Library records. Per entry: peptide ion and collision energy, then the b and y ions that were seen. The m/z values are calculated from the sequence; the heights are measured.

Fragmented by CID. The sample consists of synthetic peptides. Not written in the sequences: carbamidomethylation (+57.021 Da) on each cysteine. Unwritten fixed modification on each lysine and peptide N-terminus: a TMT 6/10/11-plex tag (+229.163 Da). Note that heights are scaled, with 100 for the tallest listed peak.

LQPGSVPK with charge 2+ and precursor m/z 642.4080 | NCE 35
343.25 35 (b1)
376.28 6 (y1)
471.31 80 (b2)
473.33 80 (y2)
568.37 1 (b3)
572.40 5 (y3)
625.39 4 (b4)
659.43 4 (y4)
712.42 12 (b5)
716.45 7 (y5)
811.49 29 (b6)
813.50 100 (y6)
941.56 9 (y7)

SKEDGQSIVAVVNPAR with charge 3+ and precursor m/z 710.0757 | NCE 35
343.21 4 (y3)
402.26 8 (b3^2+)
457.25 7 (y4)
459.77 100 (b4^2+)
488.28 4 (b5^2+)
552.31 22 (b6^2+)
556.32 15 (y5)
577.34 1 (y11^2+)
595.82 50 (b7^2+)
652.37 46 (b8^2+)
655.39 20 (y6)
663.36 1 (y13^2+)
674.46 4 (b2)
701.90 39 (b9^2+)
726.43 40 (y7)
727.88 9 (y14^2+)
737.42 48 (b10^2+)
786.95 27 (b11^2+)
825.49 46 (y8)
836.49 12 (b12^2+)
893.51 14 (b13^2+)
906.51 4 (y15^2+)
918.53 3 (b4)
938.58 11 (y9)
942.04 2 (b14^2+)
975.55 2 (b5)
977.55 12 (b15^2+)
1025.61 13 (y10)
1103.61 2 (b6)
1153.67 2 (y11)
1190.64 1 (b7)
1210.69 40 (y12)
1303.73 1 (b8)
1325.72 3 (y13)
1402.79 1 (b9)

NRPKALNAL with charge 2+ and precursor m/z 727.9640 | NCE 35
344.21 3 (b1)
478.31 8 (y7^2+)
500.31 12 (b2)
501.30 3 (y5)
513.33 6 (b5^2+)
556.36 14 (y8^2+)
569.88 11 (b6^2+)
597.37 2 (b3)
626.90 100 (b7^2+)
662.42 69 (b8^2+)
954.62 2 (b4)
955.61 23 (y7)
1025.66 2 (b5)
1111.71 3 (y8)
1138.75 3 (b6)

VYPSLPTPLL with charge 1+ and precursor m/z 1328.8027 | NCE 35
492.30 24 (b2)
540.34 13 (y5)
589.35 3 (b3)
653.42 4 (y6)
676.39 32 (b4)
789.47 100 (b5)
837.51 32 (y8)
886.52 3 (b6)
987.57 57 (b7)
1000.57 50 (y9)
1197.71 42 (b9)

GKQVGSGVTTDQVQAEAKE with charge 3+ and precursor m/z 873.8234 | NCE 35
386.76 4 (b3^2+)
436.29 6 (b4^2+)
464.80 5 (b5^2+)
505.32 16 (y2)
508.32 4 (b6^2+)
536.83 13 (b7^2+)
576.36 34 (y3)
586.36 23 (b8^2+)
636.89 17 (b9^2+)
644.45 4 (b2)
674.35 4 (y10^2+)
687.41 17 (b10^2+)
705.40 37 (y4)
744.92 100 (b11^2+)
772.51 11 (b3)
774.41 1 (y12^2+)
776.44 57 (y5)
808.95 59 (b12^2+)
846.44 2 (y14^2+)
858.49 30 (b13^2+)
874.95 1 (y15^2+)
904.49 57 (y6)
922.52 48 (b14^2+)
928.60 5 (b5)
958.04 25 (b15^2+)
988.51 1 (y17^2+)
1003.56 29 (y7)
1015.63 6 (b6)
1022.56 52 (b16^2+)
1058.08 23 (b17^2+)
1072.65 5 (b7)
1131.62 33 (y8)
1167.14 1 (y18^2+)
1171.72 14 (b8)
1246.65 12 (y9)
1272.77 6 (b9)
1347.70 8 (y10)
1373.82 2 (b10)
1448.74 8 (y11)
1488.84 6 (b11)
1616.90 2 (b12)
1715.97 4 (b13)
1748.89 1 (y15)